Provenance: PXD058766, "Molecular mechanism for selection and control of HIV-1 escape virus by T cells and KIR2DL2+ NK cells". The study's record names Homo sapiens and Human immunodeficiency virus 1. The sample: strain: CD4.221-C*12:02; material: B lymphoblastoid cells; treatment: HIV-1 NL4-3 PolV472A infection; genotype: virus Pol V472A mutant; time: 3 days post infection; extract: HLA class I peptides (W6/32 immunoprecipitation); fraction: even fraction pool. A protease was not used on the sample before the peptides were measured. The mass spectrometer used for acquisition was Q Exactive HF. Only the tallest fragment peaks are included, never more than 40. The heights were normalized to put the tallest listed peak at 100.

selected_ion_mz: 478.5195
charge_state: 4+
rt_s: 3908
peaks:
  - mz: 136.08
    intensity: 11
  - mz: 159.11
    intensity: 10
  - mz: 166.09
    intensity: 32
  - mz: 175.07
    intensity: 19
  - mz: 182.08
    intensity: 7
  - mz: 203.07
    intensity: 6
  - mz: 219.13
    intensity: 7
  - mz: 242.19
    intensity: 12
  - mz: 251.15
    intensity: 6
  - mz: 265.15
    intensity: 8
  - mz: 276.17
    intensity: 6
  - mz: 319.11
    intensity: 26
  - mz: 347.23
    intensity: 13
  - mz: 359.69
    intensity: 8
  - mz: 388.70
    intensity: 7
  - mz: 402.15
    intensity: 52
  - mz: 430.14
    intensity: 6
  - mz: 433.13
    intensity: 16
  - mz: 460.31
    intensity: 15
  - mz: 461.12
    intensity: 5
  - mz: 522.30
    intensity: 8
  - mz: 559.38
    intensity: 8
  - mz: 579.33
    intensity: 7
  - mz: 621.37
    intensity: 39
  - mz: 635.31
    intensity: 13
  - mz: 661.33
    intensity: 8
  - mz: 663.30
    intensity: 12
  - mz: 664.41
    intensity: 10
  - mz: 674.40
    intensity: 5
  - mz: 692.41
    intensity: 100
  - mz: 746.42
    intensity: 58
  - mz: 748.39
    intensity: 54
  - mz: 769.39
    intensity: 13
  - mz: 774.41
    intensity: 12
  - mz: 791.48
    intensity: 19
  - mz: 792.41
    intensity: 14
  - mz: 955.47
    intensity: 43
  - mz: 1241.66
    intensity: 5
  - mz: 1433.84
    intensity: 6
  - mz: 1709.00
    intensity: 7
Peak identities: 219.13 y2, 347.23 y3, 460.31 y4, 559.38 y5, 1433.84 y12, 1709.00 y14, 203.07 b2, 774.41 b13-NH3++, 175.07 a2
Putative peptide: DSFKLQTKEFQVLKSL (prob. 0.90)
Formula: C88H143N21O26
Share of listed intensity explained: 13%
Backbone bonds with an ion: 6 of 15
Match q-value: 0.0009
Protein: Beta-galactoside alpha-2,6-sialyltransferase 1 (ST6GAL1, P15907)
Protein positions: 36-51
Observed mass: 1910.049 Da
Residues whose order the peaks leave open: D1-S2, F3-K4, L5-Q11, S15-L16
Further peaks fit a co-eluting peptide: HIITGVAVF, 2+, precursor 478.78. Ions: 166.09 y1, 251.15 b2, 265.15 y2, 522.30 b5, 621.37 b6, 692.41 b7, 791.48 b8